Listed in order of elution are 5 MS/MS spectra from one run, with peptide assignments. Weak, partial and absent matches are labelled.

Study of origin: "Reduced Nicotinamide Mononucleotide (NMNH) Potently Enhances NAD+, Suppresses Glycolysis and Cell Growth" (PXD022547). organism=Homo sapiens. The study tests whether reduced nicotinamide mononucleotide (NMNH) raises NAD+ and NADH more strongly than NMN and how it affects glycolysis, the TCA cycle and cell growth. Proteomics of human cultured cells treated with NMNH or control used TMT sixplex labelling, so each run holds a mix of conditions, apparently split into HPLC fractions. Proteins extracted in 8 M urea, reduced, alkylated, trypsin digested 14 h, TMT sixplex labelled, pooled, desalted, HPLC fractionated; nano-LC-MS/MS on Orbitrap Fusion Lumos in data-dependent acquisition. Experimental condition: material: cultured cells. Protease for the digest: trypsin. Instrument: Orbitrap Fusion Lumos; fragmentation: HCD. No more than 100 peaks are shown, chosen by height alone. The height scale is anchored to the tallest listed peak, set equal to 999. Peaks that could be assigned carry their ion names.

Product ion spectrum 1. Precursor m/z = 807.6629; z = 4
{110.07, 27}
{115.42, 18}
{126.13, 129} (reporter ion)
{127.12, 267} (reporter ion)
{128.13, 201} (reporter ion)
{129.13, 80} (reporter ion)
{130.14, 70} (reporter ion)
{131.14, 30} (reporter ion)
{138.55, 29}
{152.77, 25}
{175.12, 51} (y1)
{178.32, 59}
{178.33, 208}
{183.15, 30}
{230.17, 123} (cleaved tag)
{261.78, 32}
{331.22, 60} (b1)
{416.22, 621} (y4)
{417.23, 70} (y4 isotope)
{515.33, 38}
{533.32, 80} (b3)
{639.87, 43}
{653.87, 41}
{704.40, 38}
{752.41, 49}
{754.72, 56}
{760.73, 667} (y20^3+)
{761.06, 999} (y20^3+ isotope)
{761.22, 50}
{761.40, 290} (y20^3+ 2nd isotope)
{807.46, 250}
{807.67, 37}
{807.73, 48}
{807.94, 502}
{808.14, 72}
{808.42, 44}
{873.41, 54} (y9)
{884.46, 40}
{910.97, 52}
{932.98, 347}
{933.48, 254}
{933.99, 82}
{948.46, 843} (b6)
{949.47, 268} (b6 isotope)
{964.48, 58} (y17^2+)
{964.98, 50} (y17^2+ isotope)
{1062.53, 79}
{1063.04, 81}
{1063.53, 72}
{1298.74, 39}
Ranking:
#1 (+229.16)-TTTWNDPRVPSEGPK(+229.16)ETPSSAN(+0.98)GPSR | probable
Modified residues: a TMT 6/10/11-plex tag on the N-terminus, a TMT 6/10/11-plex tag on K15 and deamidation on N22
Molecular formula: C132[13C]8H221N37[15N]2O48
Calculated monoisotopic mass: 3226.6260 Da
Precursor mass error: -1.1 ppm
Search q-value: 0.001
Observed mass: 3226.622 Da

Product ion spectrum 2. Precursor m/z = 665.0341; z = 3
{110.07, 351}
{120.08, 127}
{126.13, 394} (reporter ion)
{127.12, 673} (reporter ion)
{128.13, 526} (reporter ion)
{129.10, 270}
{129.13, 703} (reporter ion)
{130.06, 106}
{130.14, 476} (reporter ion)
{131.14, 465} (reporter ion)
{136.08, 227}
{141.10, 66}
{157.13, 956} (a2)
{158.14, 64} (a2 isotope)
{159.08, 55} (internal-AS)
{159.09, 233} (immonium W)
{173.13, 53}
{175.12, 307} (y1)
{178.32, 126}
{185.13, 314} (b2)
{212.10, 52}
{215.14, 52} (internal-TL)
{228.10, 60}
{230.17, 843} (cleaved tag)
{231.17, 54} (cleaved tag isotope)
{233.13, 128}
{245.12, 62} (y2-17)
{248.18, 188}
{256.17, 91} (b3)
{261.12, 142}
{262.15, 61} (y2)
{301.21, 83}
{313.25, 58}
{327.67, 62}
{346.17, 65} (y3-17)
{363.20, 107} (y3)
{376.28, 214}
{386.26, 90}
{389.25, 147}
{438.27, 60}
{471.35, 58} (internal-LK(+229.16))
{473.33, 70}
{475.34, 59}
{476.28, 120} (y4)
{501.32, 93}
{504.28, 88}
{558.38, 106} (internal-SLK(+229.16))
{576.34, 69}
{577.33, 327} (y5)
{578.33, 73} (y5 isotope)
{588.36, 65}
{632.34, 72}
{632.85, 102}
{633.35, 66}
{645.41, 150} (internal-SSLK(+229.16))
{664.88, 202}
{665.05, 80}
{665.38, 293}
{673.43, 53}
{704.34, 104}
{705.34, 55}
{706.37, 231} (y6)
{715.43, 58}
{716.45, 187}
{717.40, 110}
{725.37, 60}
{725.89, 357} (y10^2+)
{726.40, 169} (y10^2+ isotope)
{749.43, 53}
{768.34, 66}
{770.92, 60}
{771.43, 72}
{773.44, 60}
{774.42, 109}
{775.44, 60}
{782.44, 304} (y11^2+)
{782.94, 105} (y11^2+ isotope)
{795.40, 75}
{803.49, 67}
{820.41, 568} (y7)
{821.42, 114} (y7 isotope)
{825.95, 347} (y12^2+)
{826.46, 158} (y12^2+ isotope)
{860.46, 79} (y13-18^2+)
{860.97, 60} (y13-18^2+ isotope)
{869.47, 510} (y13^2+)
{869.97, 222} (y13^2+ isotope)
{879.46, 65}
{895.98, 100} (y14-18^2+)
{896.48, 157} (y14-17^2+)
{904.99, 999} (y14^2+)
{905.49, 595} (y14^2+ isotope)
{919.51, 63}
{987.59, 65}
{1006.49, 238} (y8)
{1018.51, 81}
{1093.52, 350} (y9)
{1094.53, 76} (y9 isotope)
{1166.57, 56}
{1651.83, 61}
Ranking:
#1 AIASSLK(+229.16)SWNETLTSR | secure
Modified residues: a TMT 6/10/11-plex tag on K7
Molecular formula: C84[13C]4H146N23[15N]O28
Calculated monoisotopic mass: 1992.0843 Da
Precursor mass error: -1.9 ppm
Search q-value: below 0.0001
Observed mass: 1992.080 Da

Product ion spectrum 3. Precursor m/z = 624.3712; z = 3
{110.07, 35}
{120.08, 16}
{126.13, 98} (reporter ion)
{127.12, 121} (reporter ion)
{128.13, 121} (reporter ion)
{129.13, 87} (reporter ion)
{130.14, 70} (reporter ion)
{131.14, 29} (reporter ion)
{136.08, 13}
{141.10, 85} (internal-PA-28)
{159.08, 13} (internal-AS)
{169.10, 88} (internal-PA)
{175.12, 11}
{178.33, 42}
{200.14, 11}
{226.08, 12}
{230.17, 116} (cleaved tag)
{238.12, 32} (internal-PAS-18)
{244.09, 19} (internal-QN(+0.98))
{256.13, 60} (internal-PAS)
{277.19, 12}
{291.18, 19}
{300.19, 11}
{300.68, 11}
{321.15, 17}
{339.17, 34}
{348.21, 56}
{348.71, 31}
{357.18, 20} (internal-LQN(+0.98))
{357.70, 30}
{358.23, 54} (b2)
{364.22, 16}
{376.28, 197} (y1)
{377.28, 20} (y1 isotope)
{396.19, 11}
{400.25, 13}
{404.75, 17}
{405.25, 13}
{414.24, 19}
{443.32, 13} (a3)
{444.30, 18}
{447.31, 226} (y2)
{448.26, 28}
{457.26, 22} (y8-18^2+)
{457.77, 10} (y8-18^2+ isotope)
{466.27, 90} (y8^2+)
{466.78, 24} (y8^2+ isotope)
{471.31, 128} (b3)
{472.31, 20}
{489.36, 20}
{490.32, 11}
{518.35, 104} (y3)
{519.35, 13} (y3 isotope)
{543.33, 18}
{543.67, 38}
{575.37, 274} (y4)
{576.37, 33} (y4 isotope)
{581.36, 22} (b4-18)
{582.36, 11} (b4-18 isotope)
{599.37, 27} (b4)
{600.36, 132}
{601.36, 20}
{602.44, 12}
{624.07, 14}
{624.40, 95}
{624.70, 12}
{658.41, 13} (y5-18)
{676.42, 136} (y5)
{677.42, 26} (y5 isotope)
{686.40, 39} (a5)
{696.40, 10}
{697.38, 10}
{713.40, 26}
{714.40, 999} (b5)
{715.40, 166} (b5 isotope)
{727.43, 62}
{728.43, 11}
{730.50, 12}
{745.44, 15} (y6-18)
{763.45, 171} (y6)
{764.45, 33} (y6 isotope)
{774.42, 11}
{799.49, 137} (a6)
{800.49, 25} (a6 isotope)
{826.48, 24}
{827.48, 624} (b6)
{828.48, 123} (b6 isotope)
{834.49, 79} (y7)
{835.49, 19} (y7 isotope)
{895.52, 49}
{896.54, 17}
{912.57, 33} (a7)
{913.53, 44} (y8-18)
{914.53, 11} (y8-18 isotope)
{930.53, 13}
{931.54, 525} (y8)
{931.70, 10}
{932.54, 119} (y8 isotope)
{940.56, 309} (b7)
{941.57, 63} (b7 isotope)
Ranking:
#1 (+229.16)-GALQN(+0.98)IIPASTGAAK(+229.16) | favoured
#2 (+229.16)-GALQ(+0.98)NIIPASTGAAK(+229.16) | outside chance
The doubt is over which residue is modified.
Observed mass: 1870.092 Da

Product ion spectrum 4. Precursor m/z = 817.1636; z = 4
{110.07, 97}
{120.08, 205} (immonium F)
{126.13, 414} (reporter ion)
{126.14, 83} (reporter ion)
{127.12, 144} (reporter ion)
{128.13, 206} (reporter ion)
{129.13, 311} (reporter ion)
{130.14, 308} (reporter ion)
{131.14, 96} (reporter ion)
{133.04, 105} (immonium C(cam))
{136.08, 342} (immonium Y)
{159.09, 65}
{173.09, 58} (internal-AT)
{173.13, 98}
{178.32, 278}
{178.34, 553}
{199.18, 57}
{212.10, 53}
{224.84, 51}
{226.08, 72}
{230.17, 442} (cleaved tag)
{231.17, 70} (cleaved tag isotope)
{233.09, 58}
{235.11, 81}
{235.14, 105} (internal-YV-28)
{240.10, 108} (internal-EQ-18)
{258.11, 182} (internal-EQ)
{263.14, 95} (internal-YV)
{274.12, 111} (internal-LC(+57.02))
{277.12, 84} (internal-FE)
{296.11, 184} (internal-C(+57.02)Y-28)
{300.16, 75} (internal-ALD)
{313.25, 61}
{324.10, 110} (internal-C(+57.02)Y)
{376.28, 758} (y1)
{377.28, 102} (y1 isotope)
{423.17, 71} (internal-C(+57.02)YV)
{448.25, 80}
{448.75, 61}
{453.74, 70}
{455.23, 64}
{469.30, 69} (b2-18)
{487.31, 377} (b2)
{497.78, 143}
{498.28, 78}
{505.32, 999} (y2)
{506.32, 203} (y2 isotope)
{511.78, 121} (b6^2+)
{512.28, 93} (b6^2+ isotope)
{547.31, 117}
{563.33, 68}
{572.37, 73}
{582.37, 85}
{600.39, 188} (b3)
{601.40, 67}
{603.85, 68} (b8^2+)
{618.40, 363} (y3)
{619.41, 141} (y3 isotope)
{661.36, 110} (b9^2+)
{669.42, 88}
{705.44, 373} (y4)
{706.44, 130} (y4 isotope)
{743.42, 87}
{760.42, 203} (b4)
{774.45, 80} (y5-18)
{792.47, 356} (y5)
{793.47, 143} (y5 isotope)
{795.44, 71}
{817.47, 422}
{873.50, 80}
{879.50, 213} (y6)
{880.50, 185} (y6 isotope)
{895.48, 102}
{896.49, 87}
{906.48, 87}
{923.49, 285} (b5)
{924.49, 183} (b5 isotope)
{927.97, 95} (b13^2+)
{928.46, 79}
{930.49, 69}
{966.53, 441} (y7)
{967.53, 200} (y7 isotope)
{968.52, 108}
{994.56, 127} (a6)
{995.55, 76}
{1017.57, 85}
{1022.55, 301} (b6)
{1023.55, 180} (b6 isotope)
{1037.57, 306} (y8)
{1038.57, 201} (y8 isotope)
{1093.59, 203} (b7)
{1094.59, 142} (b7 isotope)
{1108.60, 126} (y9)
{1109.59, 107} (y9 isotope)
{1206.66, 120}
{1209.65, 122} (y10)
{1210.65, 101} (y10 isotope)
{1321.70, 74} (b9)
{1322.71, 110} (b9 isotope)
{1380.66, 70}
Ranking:
#1 EK(+229.16)LC(+57.02)YVALDFEQEMATAASSSSLEK(+229.16) | probable
Modified residues: a TMT 6/10/11-plex tag on K2, carbamidomethylation on C4 and a TMT 6/10/11-plex tag on K25
Molecular formula: C136[13C]8H231N31[15N]2O48S2
Calculated monoisotopic mass: 3264.6300 Da
Precursor mass error: -1.4 ppm
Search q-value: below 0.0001
Observed mass: 3264.625 Da

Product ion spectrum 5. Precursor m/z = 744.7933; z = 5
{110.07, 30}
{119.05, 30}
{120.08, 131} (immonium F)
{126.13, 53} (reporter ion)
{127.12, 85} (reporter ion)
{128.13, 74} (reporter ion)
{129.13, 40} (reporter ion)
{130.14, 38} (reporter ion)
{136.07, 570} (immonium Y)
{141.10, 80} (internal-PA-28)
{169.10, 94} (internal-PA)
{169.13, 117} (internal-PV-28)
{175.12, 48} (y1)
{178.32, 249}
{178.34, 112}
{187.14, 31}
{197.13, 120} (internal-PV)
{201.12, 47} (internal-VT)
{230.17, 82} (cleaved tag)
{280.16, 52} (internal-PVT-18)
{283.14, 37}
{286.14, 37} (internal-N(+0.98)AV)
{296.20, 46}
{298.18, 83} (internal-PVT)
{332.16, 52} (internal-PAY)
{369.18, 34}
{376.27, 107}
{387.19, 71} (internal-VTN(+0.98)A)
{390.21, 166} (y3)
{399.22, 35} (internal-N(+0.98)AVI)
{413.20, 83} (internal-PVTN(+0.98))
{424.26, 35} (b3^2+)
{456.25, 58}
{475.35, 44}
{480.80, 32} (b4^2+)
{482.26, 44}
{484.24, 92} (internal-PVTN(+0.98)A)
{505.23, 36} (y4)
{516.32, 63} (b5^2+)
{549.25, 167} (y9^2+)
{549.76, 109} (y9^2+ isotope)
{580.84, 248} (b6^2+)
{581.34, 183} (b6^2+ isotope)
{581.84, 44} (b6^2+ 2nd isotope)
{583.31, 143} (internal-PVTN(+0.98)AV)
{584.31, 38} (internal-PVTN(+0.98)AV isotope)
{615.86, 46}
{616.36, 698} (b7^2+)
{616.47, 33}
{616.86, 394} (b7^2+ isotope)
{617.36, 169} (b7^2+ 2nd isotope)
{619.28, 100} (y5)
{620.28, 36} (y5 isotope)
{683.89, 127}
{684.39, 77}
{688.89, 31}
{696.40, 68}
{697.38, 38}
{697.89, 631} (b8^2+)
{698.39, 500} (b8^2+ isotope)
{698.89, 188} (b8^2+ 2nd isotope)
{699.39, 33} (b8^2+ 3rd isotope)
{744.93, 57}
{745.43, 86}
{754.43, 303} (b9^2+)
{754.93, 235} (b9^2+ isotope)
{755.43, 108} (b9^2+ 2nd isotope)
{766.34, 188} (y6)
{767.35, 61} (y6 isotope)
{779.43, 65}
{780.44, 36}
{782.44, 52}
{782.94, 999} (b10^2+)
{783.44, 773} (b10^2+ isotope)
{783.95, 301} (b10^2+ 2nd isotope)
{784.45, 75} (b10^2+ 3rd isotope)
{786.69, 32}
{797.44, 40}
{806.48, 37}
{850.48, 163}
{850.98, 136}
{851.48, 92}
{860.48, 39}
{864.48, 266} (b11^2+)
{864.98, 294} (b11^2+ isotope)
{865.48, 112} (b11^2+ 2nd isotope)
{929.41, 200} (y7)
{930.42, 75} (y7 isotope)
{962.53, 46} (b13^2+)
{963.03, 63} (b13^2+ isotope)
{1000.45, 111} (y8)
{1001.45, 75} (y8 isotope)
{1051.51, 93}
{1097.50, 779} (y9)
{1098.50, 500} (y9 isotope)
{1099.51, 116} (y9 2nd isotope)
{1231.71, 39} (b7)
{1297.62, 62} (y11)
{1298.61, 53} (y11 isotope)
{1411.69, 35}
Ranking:
#1 (+229.16)-MK(+229.16)EIAEAYLGYPVTN(+0.98)AVITVPAYFNDSQR | probable
Modified residues: a TMT 6/10/11-plex tag on the N-terminus, a TMT 6/10/11-plex tag on K2 and deamidation on N15
Molecular formula: C164[13C]8H265N37[15N]2O50S
Calculated monoisotopic mass: 3718.9322 Da
Precursor mass error: -0.6 ppm
Observed mass: 3718.930 Da